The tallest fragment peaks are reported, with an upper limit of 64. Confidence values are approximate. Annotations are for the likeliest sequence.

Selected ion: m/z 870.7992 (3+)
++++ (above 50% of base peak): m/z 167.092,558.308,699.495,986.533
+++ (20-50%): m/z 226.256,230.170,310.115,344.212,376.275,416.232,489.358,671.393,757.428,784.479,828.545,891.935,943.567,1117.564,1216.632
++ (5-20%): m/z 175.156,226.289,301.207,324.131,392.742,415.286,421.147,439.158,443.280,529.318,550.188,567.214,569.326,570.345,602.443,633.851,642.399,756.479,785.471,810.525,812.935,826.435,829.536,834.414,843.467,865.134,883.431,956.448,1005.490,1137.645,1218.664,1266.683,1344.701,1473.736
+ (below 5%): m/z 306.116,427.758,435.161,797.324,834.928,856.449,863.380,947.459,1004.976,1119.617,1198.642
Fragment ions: [(230.170, "whole tag"), (310.115, "internal-H[+57.0215]D"), (324.131, "internal-EH[+57.0215]"), (344.212, "b1"), (376.275, "y1"), (415.286, "a2"), (421.147, "internal-EH[+57.0215]D-H2O"), (439.158, "internal-EH[+57.0215]D"), (443.280, "b2"), (489.358, "y2"), (558.308, "b3"), (567.214, "internal-QEH[+57.0215]D"), (569.326, "y7++"), (602.443, "y3"), (633.851, "y8++"), (671.393, "b4"), (699.495, "y4"), (756.479, "a5"), (784.479, "b5"), (810.525, "y5-H2O"), (812.935, "y11++"), (828.545, "y5"), (834.414, "b12++"), (891.935, "b13++"), (943.567, "y6"), (956.448, "b14++"), (986.533, "b7"), (1004.976, "b15++"), (1117.564, "b8"), (1137.645, "y7"), (1198.642, "b9-H2O"), (1216.632, "b9"), (1266.683, "y8"), (1344.701, "b10"), (1473.736, "b11")]
Top hit: [+229.1629]-NVDLLSDMVQEH[+57.0215]DEPILK[+229.1629]
Estimated confidence: highly likely, 90%
Competing matches: none in contention
Modified residues: a TMT 6/10/11-plex tag on the N-terminus, carbamidomethylation on H12 and a TMT 6/10/11-plex tag on K18
Chemical formula: C108[13C]8H190N26[15N]2O37S
Calculated mass: 2609.3776 Da
Explained intensity: 71%
Cleavages seen: 16 of 17
Source protein: Nucleosome assembly protein 1-like 1 (NAP1L1, P55209)
Protein's organism: Homo sapiens
Neutral mass: 2609.376 Da

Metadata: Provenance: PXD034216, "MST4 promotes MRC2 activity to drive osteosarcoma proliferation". The sample comes from Homo sapiens. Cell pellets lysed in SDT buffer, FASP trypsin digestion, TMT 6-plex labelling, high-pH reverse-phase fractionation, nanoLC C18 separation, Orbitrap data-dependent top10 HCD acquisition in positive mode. Recorded for this sample: strain: SaOS-2; material: osteosarcoma cells; tmt mix: MST4 overexpression and empty vector control, three replicates each. Peptides were produced with trypsin as the protease. Fragmentation was carried out by HCD, with Orbitrap Fusion as the instrument.